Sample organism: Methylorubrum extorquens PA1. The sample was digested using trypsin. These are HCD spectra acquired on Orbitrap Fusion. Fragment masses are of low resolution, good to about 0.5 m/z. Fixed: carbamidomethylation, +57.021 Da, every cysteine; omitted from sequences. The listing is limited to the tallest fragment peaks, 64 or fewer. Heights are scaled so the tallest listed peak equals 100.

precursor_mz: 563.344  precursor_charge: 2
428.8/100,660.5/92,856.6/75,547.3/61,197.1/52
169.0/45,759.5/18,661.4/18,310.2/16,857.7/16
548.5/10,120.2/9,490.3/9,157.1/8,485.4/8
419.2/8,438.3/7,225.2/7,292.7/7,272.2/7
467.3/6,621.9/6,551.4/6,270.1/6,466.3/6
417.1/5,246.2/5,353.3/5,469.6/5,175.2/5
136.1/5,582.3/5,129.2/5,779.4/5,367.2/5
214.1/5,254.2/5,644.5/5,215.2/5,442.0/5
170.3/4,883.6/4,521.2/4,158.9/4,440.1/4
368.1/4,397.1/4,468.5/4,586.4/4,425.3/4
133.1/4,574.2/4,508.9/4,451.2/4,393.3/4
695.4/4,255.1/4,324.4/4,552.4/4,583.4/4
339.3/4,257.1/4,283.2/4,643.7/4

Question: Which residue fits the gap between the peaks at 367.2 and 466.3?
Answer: The gap is 99.1, which matches valine (V), residue mass 99.1.

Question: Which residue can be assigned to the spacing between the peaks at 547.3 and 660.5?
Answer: Delta = 113.2; match: leucine or isoleucine (L/I) (residue mass 113.1).

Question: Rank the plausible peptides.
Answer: VGLPVLGAFPR
Confidence: confident, 99%

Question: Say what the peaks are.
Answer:
- 120.2: F immonium
- 175.2: y1
- 254.2: y2-H2O
- 270.1: b3
- 272.2: y2
- 339.3: a4
- 367.2: b4
- 419.2: y3
- 428.8: y8^2
- 438.3: a5
- 466.3: b5
- 490.3: y4
- 547.3: y5
- 548.5: y5 iso1
- 551.4: a6
- 660.5: y6
- 661.4: y6 iso1
- 759.5: y7
- 856.6: y8
- 857.7: y8 iso1

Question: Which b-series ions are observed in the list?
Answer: b3, b4 and b5.

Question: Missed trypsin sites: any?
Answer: None were missed.

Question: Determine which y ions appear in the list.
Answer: y1, y2, y3, y4, y5, y6, y7 and y8.